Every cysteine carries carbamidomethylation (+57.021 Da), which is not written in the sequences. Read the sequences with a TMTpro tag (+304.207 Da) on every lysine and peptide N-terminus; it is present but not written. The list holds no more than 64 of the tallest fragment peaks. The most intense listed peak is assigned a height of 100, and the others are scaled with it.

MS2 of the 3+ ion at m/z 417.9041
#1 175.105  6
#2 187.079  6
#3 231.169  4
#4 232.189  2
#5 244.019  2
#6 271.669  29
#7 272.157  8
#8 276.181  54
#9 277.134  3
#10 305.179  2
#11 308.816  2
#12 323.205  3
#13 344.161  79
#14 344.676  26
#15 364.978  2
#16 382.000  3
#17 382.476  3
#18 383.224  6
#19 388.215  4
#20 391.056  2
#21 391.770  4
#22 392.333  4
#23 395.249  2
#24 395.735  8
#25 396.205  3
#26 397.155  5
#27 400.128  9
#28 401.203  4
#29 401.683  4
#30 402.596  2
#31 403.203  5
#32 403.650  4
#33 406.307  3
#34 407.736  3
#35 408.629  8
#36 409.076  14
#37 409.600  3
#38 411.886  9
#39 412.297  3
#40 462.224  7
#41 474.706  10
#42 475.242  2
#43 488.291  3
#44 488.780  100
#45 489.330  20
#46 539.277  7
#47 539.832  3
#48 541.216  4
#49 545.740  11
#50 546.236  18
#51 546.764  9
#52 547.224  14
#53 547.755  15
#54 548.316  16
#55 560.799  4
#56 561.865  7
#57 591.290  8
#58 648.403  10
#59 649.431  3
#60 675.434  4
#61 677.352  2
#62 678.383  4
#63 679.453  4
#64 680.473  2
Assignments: 276.181 = y2 +TR; 462.224 = y4 +GE; 591.290 = y5 +E; 396.205 = y7++ +SI; 231.169 = b1++ +R; 395.735 = b4++ +SIE; 488.780 = b6++ +GE; 539.277 = b7++ +T; 344.161 = y6-NH3++; 411.886 = parent-H2O+++
Likeliest peptide: RSIEGETR
Confidence in the match: 98%
Chemical formula: C45[13C]7H91N15[15N]2O18; Theoretical neutral mass: 1250.6904 Da; Precursor mass error: +0.1 ppm; Explained intensity: 44%; Order taken from the database: S2-I3, G5-E6

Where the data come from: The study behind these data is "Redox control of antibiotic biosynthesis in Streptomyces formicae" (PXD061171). Sample source (organism): Streptomyces formicae. The proteins underwent trypsin digestion. Fragmentation: CID; instrument: Orbitrap Eclipse.